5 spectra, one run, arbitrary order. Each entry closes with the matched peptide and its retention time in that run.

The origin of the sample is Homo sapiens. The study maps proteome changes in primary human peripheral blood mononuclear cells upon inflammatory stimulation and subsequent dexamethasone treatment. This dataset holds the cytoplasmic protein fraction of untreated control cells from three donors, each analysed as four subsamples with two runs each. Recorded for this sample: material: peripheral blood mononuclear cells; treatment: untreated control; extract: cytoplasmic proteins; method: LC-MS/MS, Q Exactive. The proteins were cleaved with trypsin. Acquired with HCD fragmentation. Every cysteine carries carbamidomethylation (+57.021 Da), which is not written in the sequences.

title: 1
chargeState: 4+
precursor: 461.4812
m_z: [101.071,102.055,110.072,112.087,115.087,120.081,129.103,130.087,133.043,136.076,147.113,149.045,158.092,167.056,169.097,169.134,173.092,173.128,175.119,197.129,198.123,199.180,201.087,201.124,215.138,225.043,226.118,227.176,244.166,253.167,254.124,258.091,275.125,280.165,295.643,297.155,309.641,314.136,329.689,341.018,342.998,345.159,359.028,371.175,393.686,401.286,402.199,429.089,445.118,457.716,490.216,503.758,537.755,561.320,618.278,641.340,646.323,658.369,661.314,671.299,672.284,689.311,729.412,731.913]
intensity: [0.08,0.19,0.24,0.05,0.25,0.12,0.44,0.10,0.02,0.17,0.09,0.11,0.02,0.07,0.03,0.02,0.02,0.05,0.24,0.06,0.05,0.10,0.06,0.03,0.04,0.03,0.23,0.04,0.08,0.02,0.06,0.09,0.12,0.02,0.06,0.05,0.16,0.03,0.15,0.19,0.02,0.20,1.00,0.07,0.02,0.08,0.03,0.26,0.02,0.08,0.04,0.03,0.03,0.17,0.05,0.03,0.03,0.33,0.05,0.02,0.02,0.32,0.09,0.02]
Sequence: HHSQQAPQAEAPCLLR
Posterior probability: 0.99
Peak identities: {"Q immonium": 101.071, "E immonium": 102.055, "H immonium": 110.072, "R-NH3 immonium": 112.087, "C(cam) immonium": 133.043, "y1-NH3": 158.092, "y1": 175.119, "b2": 275.125, "QAP internal": 297.155, "b5++": 309.641, "y5++": 329.689, "b6++": 345.159, "PCL internal": 371.175, "b7++": 393.686, "y3": 401.286, "b8++": 457.716, "b4": 490.216, "y4": 561.320, "b5": 618.278, "y5-NH3": 641.340, "y5": 658.369, "a6": 661.314, "b6-H2O": 671.299, "b6-NH3": 672.284, "b6": 689.311, "y6": 729.412}
Recorded at 45.1 min

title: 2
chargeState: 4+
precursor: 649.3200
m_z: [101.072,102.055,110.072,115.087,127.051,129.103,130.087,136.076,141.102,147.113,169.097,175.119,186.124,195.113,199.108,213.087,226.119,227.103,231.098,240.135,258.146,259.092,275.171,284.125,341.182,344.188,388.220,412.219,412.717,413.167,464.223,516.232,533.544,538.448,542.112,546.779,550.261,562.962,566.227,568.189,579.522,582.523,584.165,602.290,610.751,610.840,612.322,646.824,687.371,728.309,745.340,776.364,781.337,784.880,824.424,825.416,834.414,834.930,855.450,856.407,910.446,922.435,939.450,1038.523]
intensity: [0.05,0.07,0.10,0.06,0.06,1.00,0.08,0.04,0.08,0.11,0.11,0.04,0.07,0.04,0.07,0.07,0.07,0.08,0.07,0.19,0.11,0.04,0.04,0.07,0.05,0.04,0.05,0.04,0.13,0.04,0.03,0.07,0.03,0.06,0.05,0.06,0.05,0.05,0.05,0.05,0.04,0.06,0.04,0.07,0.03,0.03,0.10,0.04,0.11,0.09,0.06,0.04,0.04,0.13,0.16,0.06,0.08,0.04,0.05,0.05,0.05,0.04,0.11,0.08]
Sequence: KEEEPDKAVTEDGKVDYRTEQK
Posterior probability: 0.99
Peak identities: {"Q immonium": 101.072, "E immonium": 102.055, "y1-H2O": 129.103, "y1-NH3": 130.087, "Y immonium": 136.076, "y1": 147.113, "b2-H2O": 240.135, "b2": 258.146, "y2": 275.171, "PDK internal": 341.182, "PDKA internal": 412.219, "y6++": 412.717, "b8++": 464.223, "b4": 516.232, "YRTE internal": 550.261, "y10++": 612.322, "b6": 728.309, "y13-NH3++": 776.364, "y13++": 784.880, "y6": 824.424, "y14-H2O++": 825.416, "y14++": 834.414, "b7": 856.407, "y7-NH3": 922.435, "y7": 939.450, "y8": 1038.523}
Recorded at 15.7 min

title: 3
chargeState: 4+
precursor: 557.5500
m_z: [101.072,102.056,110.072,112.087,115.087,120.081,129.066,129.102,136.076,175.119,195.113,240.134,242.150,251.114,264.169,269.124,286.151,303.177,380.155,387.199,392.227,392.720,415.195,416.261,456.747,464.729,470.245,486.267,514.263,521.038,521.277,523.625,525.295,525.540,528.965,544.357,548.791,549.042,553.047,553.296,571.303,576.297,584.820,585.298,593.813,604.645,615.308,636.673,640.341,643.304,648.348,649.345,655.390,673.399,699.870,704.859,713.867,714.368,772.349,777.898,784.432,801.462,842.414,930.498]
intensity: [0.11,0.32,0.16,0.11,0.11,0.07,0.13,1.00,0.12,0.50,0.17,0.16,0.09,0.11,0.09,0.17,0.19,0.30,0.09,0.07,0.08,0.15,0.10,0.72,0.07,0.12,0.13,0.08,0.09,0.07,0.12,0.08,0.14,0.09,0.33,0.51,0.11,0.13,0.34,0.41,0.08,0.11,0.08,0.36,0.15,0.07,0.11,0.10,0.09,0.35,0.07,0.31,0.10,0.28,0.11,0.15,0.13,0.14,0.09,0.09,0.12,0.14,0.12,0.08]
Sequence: EREVEERLQKEQEKLQR
Posterior probability: 0.99
Peak identities: {"Q immonium": 101.072, "a1": 102.056, "R-NH3 immonium": 112.087, "y1": 175.119, "LQ internal": 242.150, "y4-NH3++": 264.169, "b2-NH3": 269.124, "b2": 286.151, "y2": 303.177, "a3": 387.199, "y6-H2O++": 392.227, "y6-NH3++": 392.720, "b3": 415.195, "y3": 416.261, "y7-H2O++": 456.747, "b7++": 464.729, "a4": 486.267, "b4": 514.263, "y12+++": 528.965, "y4": 544.357, "precursor-H2O++++": 553.047, "precursor-NH3++++": 553.296, "b9-H2O++": 576.297, "y9-H2O++": 584.820, "b9++": 585.298, "b14+++": 604.645, "a5": 615.308, "b10-H2O++": 640.341, "b5": 643.304, "b10++": 649.345, "y5-H2O": 655.390, "y5": 673.399, "b11-H2O++": 704.859, "b11++": 713.867, "b11++ isotope": 714.368, "b6": 772.349, "b12++": 777.898, "y6-NH3": 784.432, "y6": 801.462, "b13++": 842.414, "y7": 930.498}
Recorded at 31.5 min

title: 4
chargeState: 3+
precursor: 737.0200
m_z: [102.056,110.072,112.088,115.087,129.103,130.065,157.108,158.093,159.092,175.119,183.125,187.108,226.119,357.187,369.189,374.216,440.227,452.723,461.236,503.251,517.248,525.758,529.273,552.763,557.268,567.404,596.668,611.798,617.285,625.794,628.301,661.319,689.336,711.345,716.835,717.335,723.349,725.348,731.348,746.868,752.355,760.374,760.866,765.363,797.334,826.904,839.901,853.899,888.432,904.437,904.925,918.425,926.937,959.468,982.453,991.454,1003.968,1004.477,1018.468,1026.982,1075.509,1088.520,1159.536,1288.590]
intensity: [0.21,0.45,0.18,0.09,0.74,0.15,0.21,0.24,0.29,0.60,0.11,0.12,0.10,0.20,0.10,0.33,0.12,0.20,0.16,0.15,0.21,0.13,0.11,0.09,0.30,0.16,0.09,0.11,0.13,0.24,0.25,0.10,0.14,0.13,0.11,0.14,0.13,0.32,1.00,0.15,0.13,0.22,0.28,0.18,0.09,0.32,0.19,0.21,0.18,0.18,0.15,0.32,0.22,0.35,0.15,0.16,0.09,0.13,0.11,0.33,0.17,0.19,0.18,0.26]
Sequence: RAEAEAHREAEAQAWEQAR
Posterior probability: 0.99
Peak identities: {"E immonium": 102.056, "H immonium": 110.072, "R-NH3 immonium": 112.088, "y1-H2O": 157.108, "y1-NH3": 158.093, "W immonium": 159.092, "y1": 175.119, "b3": 357.187, "y3": 374.216, "b8-NH3++": 452.723, "b8++": 461.236, "y4": 503.251, "b9-NH3++": 517.248, "b9++": 525.758, "a5": 529.273, "b10-NH3++": 552.763, "b5": 557.268, "b11-NH3++": 617.285, "b11++": 625.794, "b6": 628.301, "b12++": 661.319, "y5": 689.336, "b13-NH3++": 716.835, "b13-NH3++ isotope": 717.335, "b13++": 725.348, "precursor-NH3+++": 731.348, "b14-NH3++": 752.355, "y6": 760.374, "b14++": 760.866, "b7": 765.363, "y14++": 826.904, "b15++": 853.899, "y7": 888.432, "b8-NH3": 904.437, "b16++": 918.425, "y16++": 926.937, "y8": 959.468, "b17++": 982.453, "y17++": 991.454, "y18-NH3++": 1018.468, "y18++": 1026.982, "y9": 1088.520, "y10": 1159.536, "y11": 1288.590}
Recorded at 21.3 min

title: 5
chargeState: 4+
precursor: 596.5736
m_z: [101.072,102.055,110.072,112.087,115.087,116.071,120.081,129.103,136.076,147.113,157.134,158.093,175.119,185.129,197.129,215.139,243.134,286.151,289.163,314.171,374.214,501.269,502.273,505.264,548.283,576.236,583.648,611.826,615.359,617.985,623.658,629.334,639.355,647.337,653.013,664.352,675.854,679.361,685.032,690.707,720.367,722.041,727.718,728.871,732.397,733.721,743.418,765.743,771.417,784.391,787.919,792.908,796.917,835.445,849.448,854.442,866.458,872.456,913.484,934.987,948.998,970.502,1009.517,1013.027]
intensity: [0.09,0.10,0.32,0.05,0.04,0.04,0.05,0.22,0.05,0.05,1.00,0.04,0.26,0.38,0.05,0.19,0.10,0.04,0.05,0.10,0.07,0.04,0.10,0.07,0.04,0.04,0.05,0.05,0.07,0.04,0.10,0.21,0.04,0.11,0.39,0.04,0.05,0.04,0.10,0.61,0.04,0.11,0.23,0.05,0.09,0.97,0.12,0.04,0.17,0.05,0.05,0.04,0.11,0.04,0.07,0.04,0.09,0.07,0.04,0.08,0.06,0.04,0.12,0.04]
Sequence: ALELAHRELQGRHEQLQAQR
Posterior probability: 0.99
Peak identities: {"Q immonium": 101.072, "E immonium": 102.055, "H immonium": 110.072, "R-NH3 immonium": 112.087, "a2": 157.134, "y1-NH3": 158.093, "y1": 175.119, "b2": 185.129, "LE-CO internal": 215.139, "LE internal": 243.134, "y2-NH3": 286.151, "b3": 314.171, "y3": 374.214, "y4": 502.273, "y8++": 505.264, "y14+++": 583.648, "y10++": 611.826, "y5": 615.359, "y15+++": 629.334, "y16+++": 653.013, "y11++": 675.854, "y17+++": 690.707, "y12++": 732.397, "y18+++": 733.721, "y6": 743.418, "y19+++": 771.417, "y13-H2O++": 787.919, "y13++": 796.917, "y7-H2O": 854.442, "y14-NH3++": 866.458, "y7": 872.456, "y15-NH3++": 934.987, "y16-NH3++": 970.502, "y8": 1009.517}
Recorded at 34.8 min